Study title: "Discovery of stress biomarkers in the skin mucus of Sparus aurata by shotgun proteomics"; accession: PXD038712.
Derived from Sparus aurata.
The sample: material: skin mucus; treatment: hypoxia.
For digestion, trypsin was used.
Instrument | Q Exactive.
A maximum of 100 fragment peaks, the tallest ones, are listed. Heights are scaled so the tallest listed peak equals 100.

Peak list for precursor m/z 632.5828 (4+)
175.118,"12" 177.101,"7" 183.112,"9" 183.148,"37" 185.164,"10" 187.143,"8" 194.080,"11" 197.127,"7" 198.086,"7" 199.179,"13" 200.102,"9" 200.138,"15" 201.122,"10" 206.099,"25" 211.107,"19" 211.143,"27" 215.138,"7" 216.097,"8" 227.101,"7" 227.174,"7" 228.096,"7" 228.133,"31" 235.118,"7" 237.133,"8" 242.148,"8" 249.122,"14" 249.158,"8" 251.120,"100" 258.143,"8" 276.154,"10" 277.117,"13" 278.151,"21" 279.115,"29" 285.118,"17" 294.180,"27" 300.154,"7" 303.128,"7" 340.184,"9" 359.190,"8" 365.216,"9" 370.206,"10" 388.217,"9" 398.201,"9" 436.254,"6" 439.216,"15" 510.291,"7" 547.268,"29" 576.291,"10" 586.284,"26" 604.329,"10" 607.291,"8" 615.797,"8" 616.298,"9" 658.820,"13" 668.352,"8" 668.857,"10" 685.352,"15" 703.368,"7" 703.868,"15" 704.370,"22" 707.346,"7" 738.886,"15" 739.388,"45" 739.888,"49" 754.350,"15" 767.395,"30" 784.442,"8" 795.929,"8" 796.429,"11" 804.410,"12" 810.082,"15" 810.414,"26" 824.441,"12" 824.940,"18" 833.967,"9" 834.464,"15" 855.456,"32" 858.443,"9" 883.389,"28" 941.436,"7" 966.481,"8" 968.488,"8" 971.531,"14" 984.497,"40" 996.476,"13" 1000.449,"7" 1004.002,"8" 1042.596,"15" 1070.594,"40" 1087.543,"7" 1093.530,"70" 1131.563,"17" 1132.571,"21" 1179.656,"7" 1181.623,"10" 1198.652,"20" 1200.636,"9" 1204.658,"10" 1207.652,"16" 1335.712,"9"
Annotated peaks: 294.180 is y2+ +FK, 365.216 is y3+ +A, 183.112 is y3++, 436.254 is y4+ +A, 754.350 is y7+ +GC[Carbamidomethyl]T, 883.389 is y8+ +E, 996.476 is y9+ +I, 1093.530 is y10+ +P, 547.268 is y10++, 615.797 is y11++ +H, 767.395 is y20+++, 810.082 is y21+++ +Q, 228.133 is b2+ +VQ, 1198.652 is b10+, 211.107 is b2-NH3+, 1181.623 is b10-NH3+, 200.138 is a2+, 300.154 is int. IEG, 340.184 is int. PIE, 616.298 is y11++ isotope, 810.414 is y21+++ isotope
Match: VQSQERPLFLVHPIEGC[Carbamidomethyl]TAAFK (99%)
Molecular formula: C114H179N31O32S
Precursor error: -1.3 ppm
Bonds covered: 11 of 21
Source protein: Fatty acid synthase (FASN, A0A671VFH0)
Species: Sparus aurata